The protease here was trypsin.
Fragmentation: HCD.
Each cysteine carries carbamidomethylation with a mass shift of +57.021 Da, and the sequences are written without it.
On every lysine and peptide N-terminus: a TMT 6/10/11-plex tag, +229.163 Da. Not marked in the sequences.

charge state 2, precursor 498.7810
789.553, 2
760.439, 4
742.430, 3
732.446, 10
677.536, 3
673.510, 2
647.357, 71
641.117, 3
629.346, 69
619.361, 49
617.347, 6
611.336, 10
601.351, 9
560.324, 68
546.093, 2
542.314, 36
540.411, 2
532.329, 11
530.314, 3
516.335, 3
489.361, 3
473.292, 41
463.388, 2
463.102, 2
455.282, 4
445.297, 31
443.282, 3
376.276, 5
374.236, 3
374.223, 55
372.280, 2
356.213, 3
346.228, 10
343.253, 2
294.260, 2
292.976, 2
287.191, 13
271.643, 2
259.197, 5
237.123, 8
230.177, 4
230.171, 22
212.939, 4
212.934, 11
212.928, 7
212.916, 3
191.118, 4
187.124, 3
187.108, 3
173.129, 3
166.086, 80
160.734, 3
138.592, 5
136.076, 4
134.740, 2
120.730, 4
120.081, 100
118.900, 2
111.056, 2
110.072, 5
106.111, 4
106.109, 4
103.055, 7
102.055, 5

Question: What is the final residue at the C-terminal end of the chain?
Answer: It is phenylalanine (F).

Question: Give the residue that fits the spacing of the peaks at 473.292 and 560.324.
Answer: Spacing 87.032 -> serine (S), residue mass 87.032.

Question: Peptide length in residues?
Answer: 8 residues long.

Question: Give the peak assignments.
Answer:
166.086 y1 +F
237.123 y2 +A
287.191 b1 +G
374.223 b2 +S
473.292 b3 +V
560.324 b4 +S
647.357 b5 +S
760.439 b6 +L
356.213 b2-H2O
455.282 b3-H2O
542.314 b4-H2O
629.346 b5-H2O
742.430 b6-H2O
259.197 a1
346.228 a2
445.297 a3
532.329 a4
619.361 a5
732.446 a6
187.108 int(SV)
120.081 F immonium
230.171 cleaved tag

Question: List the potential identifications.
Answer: GSVSSLAF [99%]